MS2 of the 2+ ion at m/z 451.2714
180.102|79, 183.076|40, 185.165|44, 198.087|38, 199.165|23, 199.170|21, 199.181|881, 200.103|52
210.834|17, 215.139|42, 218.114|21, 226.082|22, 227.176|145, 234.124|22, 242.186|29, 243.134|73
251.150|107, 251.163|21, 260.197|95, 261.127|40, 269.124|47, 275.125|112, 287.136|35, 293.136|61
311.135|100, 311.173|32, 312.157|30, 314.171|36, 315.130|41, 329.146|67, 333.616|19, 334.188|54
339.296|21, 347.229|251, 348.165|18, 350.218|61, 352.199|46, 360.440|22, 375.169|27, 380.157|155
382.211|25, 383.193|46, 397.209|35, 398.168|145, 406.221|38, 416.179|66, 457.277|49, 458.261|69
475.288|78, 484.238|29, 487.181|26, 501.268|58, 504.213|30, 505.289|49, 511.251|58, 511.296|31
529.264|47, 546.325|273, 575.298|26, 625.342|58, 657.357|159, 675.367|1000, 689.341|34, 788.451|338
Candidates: {"IIEAQSLK": 0.99}
Mods: none; Monoisotopic mass: 900.5280 Da; Error: +0.2 ppm; Explained intensity: 67%; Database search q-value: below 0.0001; Protein's organism: Chlorobaculum tepidum; Order not shown by the fragments: L7-K8
Fragment ions:
a2 199.181
AQ internal 200.103
IE-CO internal 215.139
b2 227.176
y2-H2O 242.186
IE internal 243.134
y2 260.197
AQS-H2O internal 269.124
AQS internal 287.136
EAQ-H2O internal 311.135
IEA internal 314.171
EAQ internal 329.146
y3 347.229
EAQS internal 416.179
y4-H2O 457.277
y4-NH3 458.261
y4 475.288
y5 546.325
y6-H2O 657.357
y6 675.367
y7 788.451
Apparently also in the isolation window: LM(+15.99)NEQDVVIHH [z=3] - b2 261.127, y2 293.136, b3 375.169, y3 406.221, b4 504.213, y4 505.289

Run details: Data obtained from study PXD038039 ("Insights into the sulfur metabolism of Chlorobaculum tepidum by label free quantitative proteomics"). The sample was taken from Chlorobaculum tepidum TLS. Enzymatic digestion was performed using trypsin. Fragmented by HCD.